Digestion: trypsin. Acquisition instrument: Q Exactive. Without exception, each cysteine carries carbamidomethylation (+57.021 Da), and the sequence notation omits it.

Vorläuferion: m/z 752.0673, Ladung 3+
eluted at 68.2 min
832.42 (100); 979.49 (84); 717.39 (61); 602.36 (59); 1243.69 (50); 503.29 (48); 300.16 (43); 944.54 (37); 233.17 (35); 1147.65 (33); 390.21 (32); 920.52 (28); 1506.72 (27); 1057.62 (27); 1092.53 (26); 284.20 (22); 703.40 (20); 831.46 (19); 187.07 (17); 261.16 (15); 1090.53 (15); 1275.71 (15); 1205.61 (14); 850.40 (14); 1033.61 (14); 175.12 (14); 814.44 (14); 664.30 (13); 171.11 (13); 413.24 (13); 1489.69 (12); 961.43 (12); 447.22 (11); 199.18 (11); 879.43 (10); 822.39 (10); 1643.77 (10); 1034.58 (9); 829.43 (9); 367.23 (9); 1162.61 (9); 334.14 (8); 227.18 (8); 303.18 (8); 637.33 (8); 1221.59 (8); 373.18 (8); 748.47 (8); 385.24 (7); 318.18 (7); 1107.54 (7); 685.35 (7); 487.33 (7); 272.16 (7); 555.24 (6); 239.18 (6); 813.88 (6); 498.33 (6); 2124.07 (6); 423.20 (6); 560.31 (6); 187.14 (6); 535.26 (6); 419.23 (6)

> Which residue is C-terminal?
Arginine [R].

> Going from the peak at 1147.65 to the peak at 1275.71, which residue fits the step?
Delta = 128.06; match: glutamine (Q) (residue mass 128.06).

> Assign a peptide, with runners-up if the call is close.
IGLITLHGDLNQFDDVLSQR
Probability: 0.95
Alternative assignments: -

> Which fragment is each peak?
b2: 171.11
y1: 175.12
internal-LI-CO: 199.18
internal-LI: 227.18
b3: 284.20
y2: 303.18
y3-NH3: 373.18
internal-GLIT: 385.24
y3: 390.21
internal-LHGD: 423.20
b5: 498.33
y4: 503.29
y5: 602.36
y6: 717.39
b7: 748.47
y14-NH3^2: 813.88
y14^2: 822.39
y7: 832.42
b9: 920.52
y8: 979.49
b10: 1033.61
y9: 1107.54
b11: 1147.65
y10: 1221.59
b12: 1275.71
y13-NH3: 1489.69
y13: 1506.72
y14: 1643.77
y19-NH3: 2124.07
Probable second peptide in the scan: LFGELLQSENILK, 2+, precursor 752.43. Ions: b2 261.16, b3 318.18, b4 447.22, y4 487.33, b5 560.31, y6 703.40, y7 831.46, y8 944.54, y9 1057.62, y11 1243.69